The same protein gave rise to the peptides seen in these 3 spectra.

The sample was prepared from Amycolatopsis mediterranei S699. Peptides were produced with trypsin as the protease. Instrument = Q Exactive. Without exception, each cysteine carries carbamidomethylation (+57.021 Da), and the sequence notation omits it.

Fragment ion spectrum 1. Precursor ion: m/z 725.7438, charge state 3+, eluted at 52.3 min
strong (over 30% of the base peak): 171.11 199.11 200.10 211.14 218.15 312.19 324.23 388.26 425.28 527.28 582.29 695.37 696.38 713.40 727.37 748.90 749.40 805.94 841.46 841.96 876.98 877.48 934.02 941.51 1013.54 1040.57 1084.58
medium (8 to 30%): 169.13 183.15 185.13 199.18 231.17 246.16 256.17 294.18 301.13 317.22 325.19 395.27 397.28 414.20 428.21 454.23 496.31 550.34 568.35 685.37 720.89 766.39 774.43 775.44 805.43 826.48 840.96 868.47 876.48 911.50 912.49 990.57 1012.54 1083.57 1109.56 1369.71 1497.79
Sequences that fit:
  TPLLAALGAGNLATHAVTDAVAK [0.99]
Assignments:
a2: 171.11
b2: 199.11
y2: 218.15
int LAA: 256.17
b3-H2O: 294.18
b3: 312.19
y3: 317.22
int PLL: 324.23
y4: 388.26
int PLLA: 395.27
a4: 397.28
b4: 425.28
b5: 496.31
y8: 774.43
y9: 911.50
y10: 1012.54
y11: 1083.57

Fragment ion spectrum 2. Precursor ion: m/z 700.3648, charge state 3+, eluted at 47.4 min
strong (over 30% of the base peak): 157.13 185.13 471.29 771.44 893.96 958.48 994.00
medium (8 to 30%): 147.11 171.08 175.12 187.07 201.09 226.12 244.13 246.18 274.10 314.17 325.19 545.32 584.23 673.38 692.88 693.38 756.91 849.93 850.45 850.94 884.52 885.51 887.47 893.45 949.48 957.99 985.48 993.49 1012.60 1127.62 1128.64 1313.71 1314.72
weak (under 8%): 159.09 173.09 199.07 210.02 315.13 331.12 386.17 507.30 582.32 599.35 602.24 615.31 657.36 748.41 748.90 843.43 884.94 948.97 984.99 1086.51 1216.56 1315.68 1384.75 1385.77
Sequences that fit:
  LAESGEQAWDKIATQPQVK [0.99]
Assignments:
y1: 147.11
a2: 157.13
imm. W: 159.09
int AT: 173.09
b2: 185.13
int GE: 187.07
int AE: 201.09
int QP: 226.12
int DK: 244.13
y2: 246.18
int ESG: 274.10
b3: 314.17
int GEQ: 315.13
int PQV: 325.19
int GEQA: 386.17
y4: 471.29
y5-NH3: 582.32
y5: 599.35
y11²⁺: 657.36
y12²⁺: 692.88
y12²⁺ iso1: 693.38
y13-NH3²⁺: 748.41
y13²⁺: 756.91
y7: 771.44
y15²⁺: 849.93
y8: 884.52
y16-NH3²⁺: 884.94
y16²⁺: 893.45
y17-H2O²⁺: 948.97
y17-NH3²⁺: 949.48
y17²⁺: 957.99
y18-NH3²⁺: 984.99
y18²⁺: 993.49
y9: 1012.60
y10: 1127.62
y10 iso1: 1128.64
y11: 1313.71
y11 iso1: 1314.72
y12: 1384.75

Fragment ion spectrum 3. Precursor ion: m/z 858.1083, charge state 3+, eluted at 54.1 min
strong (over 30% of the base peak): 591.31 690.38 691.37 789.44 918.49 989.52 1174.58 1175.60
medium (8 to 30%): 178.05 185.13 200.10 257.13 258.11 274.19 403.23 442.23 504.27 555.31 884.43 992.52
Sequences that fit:
  AIEQLEEALTTAQGQAEVVSTEVR [0.99]
Assignments:
b2: 185.13
int AQ: 200.10
int EQ: 258.11
y2: 274.19
y3: 403.23
b4: 442.23
y4: 504.27
b5: 555.31
y5: 591.31
y6: 690.38
y7: 789.44
b8: 884.43
y8: 918.49
y9: 989.52
y11: 1174.58

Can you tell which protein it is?
Membrane spanning protein (RAM_02195, A0A9R0NQV5).

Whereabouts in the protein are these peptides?
TPLLAALGAGNLATHAVTDAVAK (22-44), LAESGEQAWDKIATQPQVK (97-115), AIEQLEEALTTAQGQAEVVSTEVR (117-140).

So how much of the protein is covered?
Together they cover 66 out of 229 residues (29%).